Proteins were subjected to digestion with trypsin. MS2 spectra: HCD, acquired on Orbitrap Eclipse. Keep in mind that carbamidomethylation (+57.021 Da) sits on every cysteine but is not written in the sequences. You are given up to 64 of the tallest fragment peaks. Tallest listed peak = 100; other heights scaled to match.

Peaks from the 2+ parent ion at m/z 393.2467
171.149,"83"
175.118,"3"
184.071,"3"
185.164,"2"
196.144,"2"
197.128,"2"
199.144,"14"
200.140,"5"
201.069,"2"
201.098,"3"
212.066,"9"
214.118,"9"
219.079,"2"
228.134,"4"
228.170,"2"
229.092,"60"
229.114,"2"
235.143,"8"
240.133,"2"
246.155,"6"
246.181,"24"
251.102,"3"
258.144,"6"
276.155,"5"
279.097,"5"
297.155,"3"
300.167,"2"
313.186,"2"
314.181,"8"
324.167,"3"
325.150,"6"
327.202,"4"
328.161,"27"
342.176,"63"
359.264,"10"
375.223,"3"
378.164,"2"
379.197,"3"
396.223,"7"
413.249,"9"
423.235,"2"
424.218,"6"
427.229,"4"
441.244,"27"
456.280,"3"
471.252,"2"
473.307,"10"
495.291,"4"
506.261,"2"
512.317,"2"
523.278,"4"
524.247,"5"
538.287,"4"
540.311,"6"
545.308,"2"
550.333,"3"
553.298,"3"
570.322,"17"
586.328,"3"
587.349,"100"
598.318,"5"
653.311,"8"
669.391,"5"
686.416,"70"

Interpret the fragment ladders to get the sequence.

Since the precursor at m/z 393.2467 has charge 2+, its neutral mass is 784.479 Da.

From a start of water plus a proton (19.018), the y ions read from the C-terminal end:
y2 246.181: +227.163 = a gap that fits K + V (order open)
y3 359.264: +113.083 = L/I
y4 473.307: +114.043 = N
y5 587.349: +114.042 = N
y6 686.416: +99.067 = V
Taking the last y ion from MH+ leaves 99.07 = V

Start at 1.007 (a proton) and follow the b series from the N-terminus:
b2 199.144: +198.137 = a mass that would fit V + V
b3 313.186: +114.042 = N
b4 427.229: +114.043 = N
b5 540.311: +113.082 = L/I
Step from the last b ion to MH+ less water: 227.16 = a gap that fits K + V (order open)

Result: VVNNL[227.163 Da], incomplete where a mass is shown. Each L may be isoleucine.

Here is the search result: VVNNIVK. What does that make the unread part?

227.163 Da is VK, whose residues add up to 227.163.
The whole peptide comes to 784.481 Da, against 784.479 measured.

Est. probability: 99%
Ions assigned:
171.15 a2
199.14 b2
200.14 int(NI-CO)
201.10 int(NN-CO)
214.12 int(VN)
228.13 int(NI)
228.17 y2-H2O
229.09 int(NN)
246.18 y2
313.19 b3
327.20 int(NIV)
328.16 int(VNN)
342.18 int(NNI)
359.26 y3
427.23 b4
441.24 int(VNNI)
456.28 y4-NH3
473.31 y4
512.32 a5
540.31 b5
570.32 y5-NH3
587.35 y5
669.39 y6-NH3
686.42 y6